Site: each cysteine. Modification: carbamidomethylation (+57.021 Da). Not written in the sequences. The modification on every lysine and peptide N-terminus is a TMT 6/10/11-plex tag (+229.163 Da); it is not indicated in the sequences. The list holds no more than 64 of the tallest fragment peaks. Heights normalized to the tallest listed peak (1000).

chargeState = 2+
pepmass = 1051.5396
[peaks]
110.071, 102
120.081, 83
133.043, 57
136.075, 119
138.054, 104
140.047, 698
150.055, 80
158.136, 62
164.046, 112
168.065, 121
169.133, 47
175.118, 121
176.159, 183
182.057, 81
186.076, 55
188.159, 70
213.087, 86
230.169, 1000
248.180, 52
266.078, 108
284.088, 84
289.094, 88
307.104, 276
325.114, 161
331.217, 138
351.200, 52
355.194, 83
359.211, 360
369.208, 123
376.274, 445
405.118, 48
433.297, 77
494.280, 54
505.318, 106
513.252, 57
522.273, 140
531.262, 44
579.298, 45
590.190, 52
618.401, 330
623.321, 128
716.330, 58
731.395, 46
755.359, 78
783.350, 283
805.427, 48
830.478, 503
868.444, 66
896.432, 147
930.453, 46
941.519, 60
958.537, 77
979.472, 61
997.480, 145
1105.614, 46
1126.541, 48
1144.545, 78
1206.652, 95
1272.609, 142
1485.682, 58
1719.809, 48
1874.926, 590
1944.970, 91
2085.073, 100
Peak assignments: [(376.27, "y1"), (505.32, "y2"), (618.40, "y3"), (830.48, "y5"), (958.54, "y6"), (1105.61, "y7"), (1206.65, "y8"), (359.21, "b1"), (522.27, "b2"), (623.32, "b3"), (783.35, "b4"), (896.43, "b5"), (997.48, "b6"), (1144.55, "b7"), (1272.61, "b8"), (941.52, "y6-17"), (979.47, "b6-18"), (1126.54, "b7-18"), (331.22, "a1"), (494.28, "a2"), (755.36, "a4"), (868.44, "a5"), (120.08, "imm. F"), (133.04, "imm. C(cam)"), (136.08, "imm. Y"), (230.17, "whole tag")]
Suggested sequence: EYTCITFQPDLEK
Probability: 0.90
Elemental formula: C89[13C]8H150N18[15N]2O29S
Calculated mass: 2101.0807 Da
Matched intensity: 52%
Protein: DNA topoisomerase 2 (NEMVEDRAFT_v1g162970, A7RUU5)
Residues: 222-234
Taxon: Nematostella vectensis
Precursor neutral mass: 2101.065 Da

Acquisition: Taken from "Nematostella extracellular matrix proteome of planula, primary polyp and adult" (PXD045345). In terms of species, the sample is from Nematostella vectensis. Conditions of this sample: material: decellularized mesoglea (extracellular matrix). Cleavage enzyme: trypsin. Measurements were performed with Q Exactive as the instrument.